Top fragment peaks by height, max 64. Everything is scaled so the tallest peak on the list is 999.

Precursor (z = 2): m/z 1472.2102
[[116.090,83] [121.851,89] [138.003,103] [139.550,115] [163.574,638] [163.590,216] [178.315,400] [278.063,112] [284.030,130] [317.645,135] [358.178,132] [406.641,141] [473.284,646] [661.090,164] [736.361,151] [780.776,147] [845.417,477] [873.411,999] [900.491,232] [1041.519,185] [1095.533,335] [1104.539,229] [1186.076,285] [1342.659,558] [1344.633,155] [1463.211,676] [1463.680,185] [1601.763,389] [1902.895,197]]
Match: GVVSTEYHPAGTASMLPESEGGVVDNALR - high
Modified residues: none
Molecular formula: C125H199N35O45S
Theoretical neutral mass: 2942.4080 Da
Precursor error: -0.7 ppm
Explained intensity: 60%
Cleavages seen: 7 of 28
Peak assignments:
[[116.090,83][n/a] [121.851,89][n/a] [138.003,103][n/a] [139.550,115][n/a] [163.574,638][n/a] [163.590,216][n/a] [178.315,400][n/a] [278.063,112][n/a] [284.030,130][n/a] [317.645,135][n/a] [358.178,132][n/a] [406.641,141][n/a] [473.284,646][y4+] [661.090,164][n/a] [736.361,151][n/a] [780.776,147][n/a] [845.417,477][a8+] [873.411,999][b8+] [900.491,232][y9+] [1041.519,185][n/a] [1095.533,335][y22-H2O++] [1104.539,229][y22++] [1186.076,285][y23++] [1342.659,558][y13+] [1344.633,155][y26++] [1463.211,676][parent-H2O++] [1463.680,185][n/a] [1601.763,389][b16+] [1902.895,197][n/a]]

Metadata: The study covers Yarrowia lipolytica and Rhodotorula toruloides. Conditions of this sample: strain: IFO0880; material: cells; method: label-free data-dependent acquisition, Orbitrap Fusion Lumos. Proteins were cut into peptides with trypsin. Ions fragmented via HCD.